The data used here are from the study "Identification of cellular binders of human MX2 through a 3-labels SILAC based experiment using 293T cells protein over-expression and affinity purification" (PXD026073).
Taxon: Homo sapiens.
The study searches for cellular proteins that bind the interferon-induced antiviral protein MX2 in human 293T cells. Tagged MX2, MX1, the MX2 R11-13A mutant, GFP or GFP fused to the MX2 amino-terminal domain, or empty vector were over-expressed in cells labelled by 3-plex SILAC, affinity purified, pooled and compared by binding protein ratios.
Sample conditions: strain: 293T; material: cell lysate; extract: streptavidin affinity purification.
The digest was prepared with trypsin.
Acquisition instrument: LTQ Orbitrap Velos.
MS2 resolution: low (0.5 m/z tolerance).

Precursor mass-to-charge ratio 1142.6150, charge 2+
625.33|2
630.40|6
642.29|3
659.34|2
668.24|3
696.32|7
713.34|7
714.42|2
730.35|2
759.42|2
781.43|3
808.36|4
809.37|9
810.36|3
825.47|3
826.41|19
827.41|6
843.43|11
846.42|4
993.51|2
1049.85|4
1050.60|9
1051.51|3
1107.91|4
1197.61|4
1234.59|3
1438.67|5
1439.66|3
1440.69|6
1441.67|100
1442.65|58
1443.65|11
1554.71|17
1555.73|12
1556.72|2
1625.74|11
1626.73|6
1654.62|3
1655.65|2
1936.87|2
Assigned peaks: 630.40: y6 | 759.42: y7 | 846.42: y8 | 993.51: y9 | 1050.60: y10 | 1197.61: y11 | 1441.67: y13 | 1554.71: y14 | 1625.74: y15 | 659.34: b6 | 730.35: b7 | 843.43: b8 | 1234.59: b11 | 1438.67: b13 | 1654.62: b15 | 642.29: b6-NH3 | 713.34: b7-NH3 | 825.47: b8-H2O | 826.41: b8-NH3 | 714.42: b7-NH3 iso1 | 827.41: b8-NH3 iso1 | 1051.51: y10 iso1 | 1439.66: b13 iso1 | 1442.65: y13 iso1 | 1555.73: y14 iso1 | 1655.65: b15 iso1
Likeliest peptide: NGFLNLALPFFGFSEPLAAPR(+6.02), 0.90
Formula: C104[13C]6H160N26O27; Precursor mass error: +0.3 ppm; Matched intensity: 82%; Cleavages seen: 9 of 20; From protein: Ubiquitin-like modifier-activating enzyme 1 (UBA1, P22314); Taxon: Homo sapiens; Precursor neutral mass: 2283.215 Da